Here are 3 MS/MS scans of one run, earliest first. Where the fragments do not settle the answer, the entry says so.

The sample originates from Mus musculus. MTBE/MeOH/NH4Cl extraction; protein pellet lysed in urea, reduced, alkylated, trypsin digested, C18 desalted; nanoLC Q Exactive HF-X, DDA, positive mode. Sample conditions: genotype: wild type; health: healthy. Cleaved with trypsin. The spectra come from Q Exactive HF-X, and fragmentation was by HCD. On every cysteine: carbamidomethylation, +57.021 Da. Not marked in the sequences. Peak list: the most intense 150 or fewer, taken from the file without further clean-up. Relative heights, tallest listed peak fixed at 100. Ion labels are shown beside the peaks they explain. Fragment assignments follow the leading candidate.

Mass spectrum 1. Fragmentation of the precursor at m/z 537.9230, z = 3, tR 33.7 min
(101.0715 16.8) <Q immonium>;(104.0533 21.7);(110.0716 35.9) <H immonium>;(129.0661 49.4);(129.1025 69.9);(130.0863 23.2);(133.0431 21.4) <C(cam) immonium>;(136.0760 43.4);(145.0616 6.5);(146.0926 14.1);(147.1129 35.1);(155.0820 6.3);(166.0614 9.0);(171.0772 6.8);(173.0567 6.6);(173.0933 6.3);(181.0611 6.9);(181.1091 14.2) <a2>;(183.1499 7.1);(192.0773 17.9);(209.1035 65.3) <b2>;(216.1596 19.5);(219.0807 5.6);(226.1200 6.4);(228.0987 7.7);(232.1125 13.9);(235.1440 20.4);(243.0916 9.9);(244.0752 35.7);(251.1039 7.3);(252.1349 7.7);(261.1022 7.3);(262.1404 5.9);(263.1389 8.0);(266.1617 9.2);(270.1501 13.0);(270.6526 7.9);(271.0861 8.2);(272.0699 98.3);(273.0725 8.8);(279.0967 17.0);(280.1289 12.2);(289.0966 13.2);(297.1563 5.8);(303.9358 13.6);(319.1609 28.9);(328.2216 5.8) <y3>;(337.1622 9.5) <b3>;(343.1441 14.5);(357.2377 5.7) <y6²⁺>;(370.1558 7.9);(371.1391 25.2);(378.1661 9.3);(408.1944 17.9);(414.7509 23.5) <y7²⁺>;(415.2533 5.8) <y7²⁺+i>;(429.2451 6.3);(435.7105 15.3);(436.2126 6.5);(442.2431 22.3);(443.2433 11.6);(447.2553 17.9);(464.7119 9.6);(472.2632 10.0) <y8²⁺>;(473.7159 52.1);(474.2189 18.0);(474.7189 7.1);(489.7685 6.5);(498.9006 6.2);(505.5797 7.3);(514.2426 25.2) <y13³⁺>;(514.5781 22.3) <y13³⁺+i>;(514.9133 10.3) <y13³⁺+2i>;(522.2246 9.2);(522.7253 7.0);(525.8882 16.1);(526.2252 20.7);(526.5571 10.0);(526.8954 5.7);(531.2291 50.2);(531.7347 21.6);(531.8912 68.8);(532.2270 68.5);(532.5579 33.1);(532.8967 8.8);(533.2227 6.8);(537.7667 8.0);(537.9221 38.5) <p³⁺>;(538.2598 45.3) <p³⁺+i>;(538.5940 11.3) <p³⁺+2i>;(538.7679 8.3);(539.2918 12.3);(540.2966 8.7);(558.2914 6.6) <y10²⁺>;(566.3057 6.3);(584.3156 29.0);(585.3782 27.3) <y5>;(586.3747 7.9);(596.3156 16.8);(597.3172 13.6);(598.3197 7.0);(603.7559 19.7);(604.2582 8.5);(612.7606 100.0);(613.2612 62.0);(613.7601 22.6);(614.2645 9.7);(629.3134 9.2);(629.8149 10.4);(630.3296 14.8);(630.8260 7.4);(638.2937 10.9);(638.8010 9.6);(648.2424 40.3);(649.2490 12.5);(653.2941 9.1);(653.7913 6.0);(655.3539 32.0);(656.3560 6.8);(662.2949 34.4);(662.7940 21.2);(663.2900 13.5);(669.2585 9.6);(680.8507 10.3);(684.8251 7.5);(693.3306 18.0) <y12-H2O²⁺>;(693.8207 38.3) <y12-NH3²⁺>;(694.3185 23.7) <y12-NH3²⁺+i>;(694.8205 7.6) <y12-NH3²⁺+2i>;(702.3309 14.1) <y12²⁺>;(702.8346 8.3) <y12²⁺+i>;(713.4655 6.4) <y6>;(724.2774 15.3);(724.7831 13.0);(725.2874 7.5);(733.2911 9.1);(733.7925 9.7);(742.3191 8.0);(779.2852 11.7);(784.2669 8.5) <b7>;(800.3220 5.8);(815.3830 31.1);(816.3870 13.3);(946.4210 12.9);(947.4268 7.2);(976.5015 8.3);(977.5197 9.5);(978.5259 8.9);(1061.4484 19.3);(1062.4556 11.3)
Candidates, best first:
1. AHQCGDDDKTRPLV - 90%
Mods: only the fixed ones
Backbone bonds with an ion: 9 of 13
Protein's organism: Mus musculus
Order not shown by the fragments: G5-D6, T10-R11, P12-V14

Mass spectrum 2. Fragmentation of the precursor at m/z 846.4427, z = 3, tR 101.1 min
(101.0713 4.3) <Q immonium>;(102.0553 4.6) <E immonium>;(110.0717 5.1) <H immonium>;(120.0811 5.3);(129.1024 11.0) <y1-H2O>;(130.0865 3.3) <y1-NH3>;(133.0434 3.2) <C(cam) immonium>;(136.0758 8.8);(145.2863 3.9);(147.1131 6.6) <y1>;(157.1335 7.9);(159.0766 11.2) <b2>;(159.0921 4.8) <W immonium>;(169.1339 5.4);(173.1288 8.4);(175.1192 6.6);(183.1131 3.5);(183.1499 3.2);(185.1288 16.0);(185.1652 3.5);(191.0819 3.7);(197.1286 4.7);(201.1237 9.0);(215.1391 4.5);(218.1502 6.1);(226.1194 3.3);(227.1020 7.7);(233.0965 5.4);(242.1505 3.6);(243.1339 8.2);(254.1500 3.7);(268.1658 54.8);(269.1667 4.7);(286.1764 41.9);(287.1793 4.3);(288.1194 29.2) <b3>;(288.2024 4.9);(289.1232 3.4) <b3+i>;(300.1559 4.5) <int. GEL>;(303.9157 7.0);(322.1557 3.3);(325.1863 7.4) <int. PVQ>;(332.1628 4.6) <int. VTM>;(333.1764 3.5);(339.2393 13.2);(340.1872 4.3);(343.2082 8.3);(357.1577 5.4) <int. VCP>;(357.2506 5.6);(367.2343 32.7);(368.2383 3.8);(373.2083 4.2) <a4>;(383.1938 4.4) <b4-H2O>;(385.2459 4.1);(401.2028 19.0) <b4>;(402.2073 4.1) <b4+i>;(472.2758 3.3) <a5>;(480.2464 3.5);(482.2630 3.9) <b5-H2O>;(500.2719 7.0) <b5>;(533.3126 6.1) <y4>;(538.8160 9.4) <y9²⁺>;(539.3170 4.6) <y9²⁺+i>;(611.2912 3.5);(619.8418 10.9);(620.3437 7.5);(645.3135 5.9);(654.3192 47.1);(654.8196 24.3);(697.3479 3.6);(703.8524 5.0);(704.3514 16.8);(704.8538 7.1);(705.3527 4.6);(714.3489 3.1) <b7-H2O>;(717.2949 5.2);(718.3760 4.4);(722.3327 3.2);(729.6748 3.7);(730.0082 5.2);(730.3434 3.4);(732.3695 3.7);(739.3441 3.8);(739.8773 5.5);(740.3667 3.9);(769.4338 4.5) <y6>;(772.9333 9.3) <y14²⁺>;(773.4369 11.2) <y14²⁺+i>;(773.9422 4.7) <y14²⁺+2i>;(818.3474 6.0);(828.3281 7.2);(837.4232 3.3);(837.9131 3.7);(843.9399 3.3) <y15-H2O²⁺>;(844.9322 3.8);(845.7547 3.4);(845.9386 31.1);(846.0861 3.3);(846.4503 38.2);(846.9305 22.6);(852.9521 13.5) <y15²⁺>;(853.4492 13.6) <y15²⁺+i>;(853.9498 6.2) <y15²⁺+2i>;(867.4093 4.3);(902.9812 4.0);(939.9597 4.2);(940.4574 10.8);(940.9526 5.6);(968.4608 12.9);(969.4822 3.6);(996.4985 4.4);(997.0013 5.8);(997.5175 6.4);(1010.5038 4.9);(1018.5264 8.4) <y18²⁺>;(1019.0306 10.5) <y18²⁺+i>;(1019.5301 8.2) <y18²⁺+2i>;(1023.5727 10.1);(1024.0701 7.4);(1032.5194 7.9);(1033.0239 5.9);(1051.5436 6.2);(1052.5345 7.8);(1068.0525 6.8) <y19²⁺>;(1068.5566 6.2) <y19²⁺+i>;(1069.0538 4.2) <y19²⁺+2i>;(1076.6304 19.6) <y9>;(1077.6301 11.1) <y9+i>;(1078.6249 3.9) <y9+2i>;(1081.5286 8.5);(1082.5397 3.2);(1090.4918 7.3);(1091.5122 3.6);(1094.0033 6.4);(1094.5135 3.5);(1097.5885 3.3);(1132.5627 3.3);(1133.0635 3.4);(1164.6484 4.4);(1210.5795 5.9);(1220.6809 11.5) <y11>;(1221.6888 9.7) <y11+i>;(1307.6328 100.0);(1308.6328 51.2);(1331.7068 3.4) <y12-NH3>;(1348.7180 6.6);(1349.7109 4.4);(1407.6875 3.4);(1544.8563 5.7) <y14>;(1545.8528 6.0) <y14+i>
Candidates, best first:
1. TGELVTMVCPVQGSPPIHVSWLK picked at isotope +2 - 99%
Mods: only the fixed ones
Backbone bonds with an ion: 11 of 22
Protein's organism: Mus musculus
Order not shown by the fragments: T1-G2, T6-V8, P10-Q12, G13-S14, P15-I17, H18-V19, S20-L22

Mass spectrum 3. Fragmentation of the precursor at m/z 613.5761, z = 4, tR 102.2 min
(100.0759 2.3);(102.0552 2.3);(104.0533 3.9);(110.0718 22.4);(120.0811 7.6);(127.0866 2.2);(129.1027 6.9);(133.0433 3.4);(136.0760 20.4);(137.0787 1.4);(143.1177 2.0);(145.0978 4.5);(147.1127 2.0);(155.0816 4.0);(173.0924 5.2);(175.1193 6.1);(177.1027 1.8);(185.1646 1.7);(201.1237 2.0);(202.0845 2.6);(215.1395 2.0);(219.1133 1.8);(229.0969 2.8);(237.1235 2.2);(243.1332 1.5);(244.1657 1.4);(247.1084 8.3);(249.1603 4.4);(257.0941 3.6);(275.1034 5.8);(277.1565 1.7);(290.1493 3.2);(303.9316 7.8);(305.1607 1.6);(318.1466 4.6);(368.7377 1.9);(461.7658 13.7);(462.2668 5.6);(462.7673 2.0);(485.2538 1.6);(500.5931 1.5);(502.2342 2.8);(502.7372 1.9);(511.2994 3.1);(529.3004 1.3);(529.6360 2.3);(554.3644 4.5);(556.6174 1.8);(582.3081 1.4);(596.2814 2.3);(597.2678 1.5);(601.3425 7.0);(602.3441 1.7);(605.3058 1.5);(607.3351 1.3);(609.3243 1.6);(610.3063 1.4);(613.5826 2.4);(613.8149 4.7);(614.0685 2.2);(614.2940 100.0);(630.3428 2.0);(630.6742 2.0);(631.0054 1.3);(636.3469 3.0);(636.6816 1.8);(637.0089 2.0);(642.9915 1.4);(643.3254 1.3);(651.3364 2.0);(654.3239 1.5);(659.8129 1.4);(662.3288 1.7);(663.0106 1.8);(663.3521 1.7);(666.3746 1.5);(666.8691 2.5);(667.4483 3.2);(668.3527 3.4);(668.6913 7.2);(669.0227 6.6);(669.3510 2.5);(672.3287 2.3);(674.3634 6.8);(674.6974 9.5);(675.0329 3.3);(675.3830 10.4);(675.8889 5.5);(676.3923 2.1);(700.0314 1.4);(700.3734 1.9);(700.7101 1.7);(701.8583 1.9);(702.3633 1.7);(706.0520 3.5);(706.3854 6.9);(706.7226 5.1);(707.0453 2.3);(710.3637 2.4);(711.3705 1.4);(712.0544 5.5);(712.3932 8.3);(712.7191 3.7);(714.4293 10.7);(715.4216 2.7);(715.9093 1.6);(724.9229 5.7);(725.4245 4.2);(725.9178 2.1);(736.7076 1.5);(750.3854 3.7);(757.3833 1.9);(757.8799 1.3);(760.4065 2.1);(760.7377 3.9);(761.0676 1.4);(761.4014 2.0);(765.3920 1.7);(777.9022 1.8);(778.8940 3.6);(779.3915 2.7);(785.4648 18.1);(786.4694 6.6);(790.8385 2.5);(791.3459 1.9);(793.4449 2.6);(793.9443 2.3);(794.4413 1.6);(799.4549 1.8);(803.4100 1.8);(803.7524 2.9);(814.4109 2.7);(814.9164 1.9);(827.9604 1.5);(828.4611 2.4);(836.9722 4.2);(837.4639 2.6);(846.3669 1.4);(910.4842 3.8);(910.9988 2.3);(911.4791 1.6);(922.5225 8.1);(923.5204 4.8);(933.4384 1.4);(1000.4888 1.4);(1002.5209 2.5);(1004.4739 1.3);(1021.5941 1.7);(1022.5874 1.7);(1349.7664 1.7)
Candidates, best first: no confident match